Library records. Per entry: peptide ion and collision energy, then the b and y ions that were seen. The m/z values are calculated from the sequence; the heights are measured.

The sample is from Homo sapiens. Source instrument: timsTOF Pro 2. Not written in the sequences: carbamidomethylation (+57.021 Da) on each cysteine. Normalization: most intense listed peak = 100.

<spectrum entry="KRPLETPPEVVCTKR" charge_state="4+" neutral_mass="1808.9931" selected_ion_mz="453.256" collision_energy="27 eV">
<moz>363.219 382.256 404.262 411.745 460.272 494.766 495.340 543.292 564.292 574.327 624.383 658.337 663.361 725.430 762.429 891.472 988.524 1048.579</moz>
<height>25 27 52 30 21 100 6 14 67 26 30 21 28 16 9 30 14 15</height>
<ann>"b6^2" "b3" "y3" "b7^2" "b8^2" "y8^2" "b4" "y9^2" "y4" "b10^2" "b5" "y11^2" "y5" "b6" "y6" "y7" "y8" "b9"</ann>
</spectrum>

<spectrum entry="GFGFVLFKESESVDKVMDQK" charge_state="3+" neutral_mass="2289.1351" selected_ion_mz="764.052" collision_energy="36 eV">
<moz>262.119 275.171 374.705 390.198 409.187 432.218 448.755 481.752 508.255 521.239 589.790 620.307 621.340 633.306 697.827 748.402 761.875 835.409 835.925 863.429 885.459 896.503 941.485 1008.493 1015.019 1025.546 1043.530 1049.530 1241.620 1265.604 1394.647 1427.721</moz>
<height>39 13 11 53 44 55 67 10 100 33 34 10 23 54 24 46 70 22 13 11 26 11 47 66 72 10 44 10 26 11 32 11</height>
<ann>"b3" "y2" "y6^2" "y3" "b4" "y7^2" "b8^2" "y8^2" "b5" "y4" "y10^2" "y5" "b6" "y11^2" "y12^2" "y6" "y13^2" "y14^2" "b15^2" "y7" "b16^2" "b8" "y16^2" "b18^2" "y17^2" "b9" "y18^2" "y9" "b11" "y11" "y12" "b13"</ann>
</spectrum>

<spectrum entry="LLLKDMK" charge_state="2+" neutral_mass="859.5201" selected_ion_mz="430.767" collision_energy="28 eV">
<moz>227.175 278.153 393.180 521.275 583.381 634.359 747.443</moz>
<height>42 22 100 63 50 64 59</height>
<ann>"b2" "y2" "y3" "y4" "b5" "y5" "y6"</ann>
</spectrum>

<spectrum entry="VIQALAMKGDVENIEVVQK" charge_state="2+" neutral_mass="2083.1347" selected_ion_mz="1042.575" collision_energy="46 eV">
<moz>275.171 341.218 374.240 412.255 473.308 525.340 596.377 602.351 727.417 829.478 912.534 958.520 1057.589 1172.616 1229.637 1255.672 1357.732 1482.798 1559.810 1611.841</moz>
<height>83 72 48 35 75 100 83 76 37 40 16 49 31 29 39 16 68 13 20 16</height>
<ann>"y2" "b3" "y3" "b4" "y4" "b5" "b6" "y5" "b7" "y7" "b9" "y8" "y9" "y10" "y11" "b12" "y12" "b14" "y14" "b15"</ann>
</spectrum>

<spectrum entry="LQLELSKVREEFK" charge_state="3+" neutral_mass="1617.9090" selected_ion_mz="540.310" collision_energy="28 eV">
<moz>242.150 294.181 423.224 511.785 568.327 632.848 689.390 708.367 753.420 807.436 1022.563 1135.647 1264.690 1377.774</moz>
<height>50 53 13 58 76 85 100 39 53 33 50 63 43 41</height>
<ann>"b2" "y2" "y3" "y8^2" "y9^2" "y10^2" "y11^2" "y5" "y12^2" "y6" "y8" "y9" "y10" "y11"</ann>
</spectrum>

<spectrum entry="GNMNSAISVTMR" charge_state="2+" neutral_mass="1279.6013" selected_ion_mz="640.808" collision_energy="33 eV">
<moz>407.207 506.276 575.224 593.308 706.392 777.429 864.461 978.504 1109.544</moz>
<height>43 46 15 91 35 42 18 100 34</height>
<ann>"y3" "y4" "b6" "y5" "y6" "y7" "y8" "y9" "y10"</ann>
</spectrum>